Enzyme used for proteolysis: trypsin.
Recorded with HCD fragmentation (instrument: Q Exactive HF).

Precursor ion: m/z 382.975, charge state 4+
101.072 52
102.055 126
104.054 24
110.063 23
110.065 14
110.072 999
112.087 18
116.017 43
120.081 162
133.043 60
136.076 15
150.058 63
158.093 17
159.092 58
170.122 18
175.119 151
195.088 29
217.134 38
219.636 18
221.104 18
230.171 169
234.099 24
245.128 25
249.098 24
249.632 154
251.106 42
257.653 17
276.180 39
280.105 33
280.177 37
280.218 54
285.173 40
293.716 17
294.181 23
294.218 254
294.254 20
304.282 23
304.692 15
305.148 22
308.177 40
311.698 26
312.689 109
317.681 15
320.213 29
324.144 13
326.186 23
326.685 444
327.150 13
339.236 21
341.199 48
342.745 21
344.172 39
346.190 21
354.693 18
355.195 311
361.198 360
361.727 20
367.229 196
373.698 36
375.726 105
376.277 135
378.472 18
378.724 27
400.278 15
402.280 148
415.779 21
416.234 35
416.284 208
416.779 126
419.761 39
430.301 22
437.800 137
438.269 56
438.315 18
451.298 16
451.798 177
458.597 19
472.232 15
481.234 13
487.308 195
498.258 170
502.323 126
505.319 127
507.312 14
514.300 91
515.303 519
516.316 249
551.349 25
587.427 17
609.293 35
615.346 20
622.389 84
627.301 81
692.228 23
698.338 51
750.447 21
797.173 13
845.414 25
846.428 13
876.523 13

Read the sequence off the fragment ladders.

With a charge of 4+, the precursor at m/z 382.975 amounts to 1527.871 Da as a neutral molecule.

y ladder, read from the C-terminal end, beginning with water plus a proton (19.018):
y1 175.119: +156.101 = R
y2 361.198: +186.079 = W
y3 498.258: +137.060 = H
y4 627.301: +129.043 = E
y5 698.338: +71.037 = A
y6 845.414: +147.076 = F
From the end of the y ladder to the whole peptide (MH+): 683.46 = possibly K(+229.16) + P, after taking off the terminal +229.16

These singly charged ions give only part of the sequence: {683.46}FAEHWR.

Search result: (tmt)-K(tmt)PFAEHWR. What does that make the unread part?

683.46: (tmt)-K(tmt)P, 683.474 by calculation
Whole peptide: calculated 1527.872 Da, measured 1527.871.

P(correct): 0.99
Annotation: 175.119 y1 +R; 361.198 y2 +W; 498.258 y3 +H; 249.632 y3^2+; 627.301 y4 +E; 698.338 y5 +A; 845.414 y6 +F; 587.427 b1 +(tmt)-K(tmt); 294.218 b1^2+; 342.745 b2^2+ +P; 416.284 b3^2+ +F; 451.798 b4^2+ +A; 516.316 b5^2+ +E; 158.093 y1-NH3; 344.172 y2-NH3; 481.234 y3-NH3; 609.293 y4-H2O; 305.148 y4-H2O^2+; 507.312 b5-H2O^2+; 378.472 prec-H2O^4+; 378.724 prec-NH3^4+; 217.134 int(PF-CO); 245.128 int(PF); 324.144 int(HW); 102.055 imm. E; 110.072 imm. H; 112.087 imm. R-NH3; 120.081 imm. F; 159.092 imm. W; 230.171 tag ion